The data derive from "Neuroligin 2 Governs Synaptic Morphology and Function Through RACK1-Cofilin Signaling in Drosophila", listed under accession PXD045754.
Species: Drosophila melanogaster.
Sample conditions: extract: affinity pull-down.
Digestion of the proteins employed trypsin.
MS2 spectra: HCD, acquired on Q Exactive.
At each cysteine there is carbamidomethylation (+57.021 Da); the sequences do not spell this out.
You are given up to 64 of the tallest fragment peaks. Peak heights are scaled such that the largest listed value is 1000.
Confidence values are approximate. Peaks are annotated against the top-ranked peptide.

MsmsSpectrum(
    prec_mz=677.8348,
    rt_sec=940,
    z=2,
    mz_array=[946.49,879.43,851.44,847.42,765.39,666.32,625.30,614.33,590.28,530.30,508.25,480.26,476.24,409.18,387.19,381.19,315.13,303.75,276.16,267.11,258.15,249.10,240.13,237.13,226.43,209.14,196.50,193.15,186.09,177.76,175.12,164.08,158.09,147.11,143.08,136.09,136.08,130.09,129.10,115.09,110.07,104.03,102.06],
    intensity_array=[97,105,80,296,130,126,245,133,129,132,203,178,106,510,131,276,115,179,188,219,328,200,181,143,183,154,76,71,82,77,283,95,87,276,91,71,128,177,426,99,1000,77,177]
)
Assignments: 147.11 = y1, 276.16 = y2, 476.24 = y4, 590.28 = y5, 847.42 = y8, 946.49 = y9, 143.08 = b2, 409.18 = b4, 508.25 = b5, 666.32 = b7, 765.39 = b8, 879.43 = b9, 129.10 = y1-H2O, 130.09 = y1-NH3, 258.15 = y2-H2O, 387.19 = y3-H2O, 115.09 = a2, 381.19 = a4, 480.26 = a5, 851.44 = a9, 158.09 = internal NA-CO, 186.09 = internal NA, 209.14 = internal HV-CO, 237.13 = internal HV, 249.10 = internal EH-H2O, 267.11 = internal EH, 315.13 = internal NAE, 102.06 = imm(E), 110.07 = imm(H)
Ranked matches: {"AAEHVSAVNAEEK": "secure, 99%"}
Modified residues: none | Theoretical neutral mass: 1353.6525 Da | Matched intensity: 76% | Bond coverage: 8 of 12 | Observed mass: 1353.655 Da | Residues whose order the peaks leave open: E3-H4, S6-A7, A10-E11